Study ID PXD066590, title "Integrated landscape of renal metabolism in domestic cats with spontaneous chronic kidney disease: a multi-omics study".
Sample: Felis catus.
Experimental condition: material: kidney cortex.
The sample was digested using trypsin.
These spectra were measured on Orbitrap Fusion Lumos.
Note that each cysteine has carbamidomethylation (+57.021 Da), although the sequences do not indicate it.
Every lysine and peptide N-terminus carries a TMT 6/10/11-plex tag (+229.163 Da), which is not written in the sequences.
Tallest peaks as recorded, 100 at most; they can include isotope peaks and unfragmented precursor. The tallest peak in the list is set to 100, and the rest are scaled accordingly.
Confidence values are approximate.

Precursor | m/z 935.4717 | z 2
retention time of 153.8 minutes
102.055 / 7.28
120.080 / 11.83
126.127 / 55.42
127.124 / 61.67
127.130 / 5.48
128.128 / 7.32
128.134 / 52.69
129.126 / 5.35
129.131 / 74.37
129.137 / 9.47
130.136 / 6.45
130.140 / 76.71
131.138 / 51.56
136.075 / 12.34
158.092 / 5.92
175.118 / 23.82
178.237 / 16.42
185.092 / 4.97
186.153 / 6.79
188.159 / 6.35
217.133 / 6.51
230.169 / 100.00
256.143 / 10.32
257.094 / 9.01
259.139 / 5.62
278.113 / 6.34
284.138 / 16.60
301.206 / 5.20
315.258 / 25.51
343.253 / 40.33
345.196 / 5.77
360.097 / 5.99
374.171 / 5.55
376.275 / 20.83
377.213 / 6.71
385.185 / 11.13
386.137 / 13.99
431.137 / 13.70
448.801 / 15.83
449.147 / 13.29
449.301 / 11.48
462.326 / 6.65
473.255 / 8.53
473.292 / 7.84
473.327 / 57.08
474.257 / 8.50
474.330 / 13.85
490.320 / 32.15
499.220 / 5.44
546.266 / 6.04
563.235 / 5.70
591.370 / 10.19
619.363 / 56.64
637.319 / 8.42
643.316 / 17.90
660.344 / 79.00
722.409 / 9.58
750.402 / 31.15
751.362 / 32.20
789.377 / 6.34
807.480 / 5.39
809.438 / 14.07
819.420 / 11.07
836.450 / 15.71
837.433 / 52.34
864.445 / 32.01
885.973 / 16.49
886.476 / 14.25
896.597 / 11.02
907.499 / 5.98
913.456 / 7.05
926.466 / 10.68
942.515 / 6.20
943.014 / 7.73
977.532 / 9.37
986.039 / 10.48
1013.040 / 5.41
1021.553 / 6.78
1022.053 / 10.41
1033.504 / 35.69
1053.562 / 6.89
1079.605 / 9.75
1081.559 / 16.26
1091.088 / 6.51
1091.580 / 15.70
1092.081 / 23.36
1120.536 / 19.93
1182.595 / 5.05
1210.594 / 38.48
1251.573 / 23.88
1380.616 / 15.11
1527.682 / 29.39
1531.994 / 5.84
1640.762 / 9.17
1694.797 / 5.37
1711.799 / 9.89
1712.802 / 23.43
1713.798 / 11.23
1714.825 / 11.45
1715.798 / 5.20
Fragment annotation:
175.118 → y1
377.213 → y3
660.344 → y5
789.377 → y6
1033.504 → y8
1120.536 → y9
1251.573 → y10
1380.616 → y11
1527.682 → y12
343.253 → b1
490.320 → b2
619.363 → b3
750.402 → b4
837.433 → b5
1081.559 → b7
1210.594 → b8
158.092 → y1-NH3
259.139 → y2-NH3
546.266 → y4-NH3
643.316 → y5-NH3
819.420 → b5-H2O
315.258 → a1
462.326 → a2
591.370 → a3
722.409 → a4
809.438 → a5
1053.562 → a7
1182.595 → a8
926.466 → parent-H2O^2
185.092 → int SP
256.143 → int PW-CO
284.138 → int PW
374.171 → int PFE
385.185 → int PWT
102.055 → imm. E
120.080 → imm. F
230.169 → cleaved tag
126.127 → reporter ion
127.124 → reporter ion
127.130 → reporter ion
128.128 → reporter ion
128.134 → reporter ion
129.126 → reporter ion
129.131 → reporter ion
129.137 → reporter ion
130.136 → reporter ion
130.140 → reporter ion
131.138 → reporter ion
Ranked matches:
1) LFEMSPFEPWTTR | 99%
PTMs: only the fixed ones; Elemental formula: C85[13C]4H129N18[15N]O23S; Theoretical neutral mass: 1868.9334 Da; Precursor mass error: -2.4 ppm; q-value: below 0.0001; Neutral mass: 1868.929 Da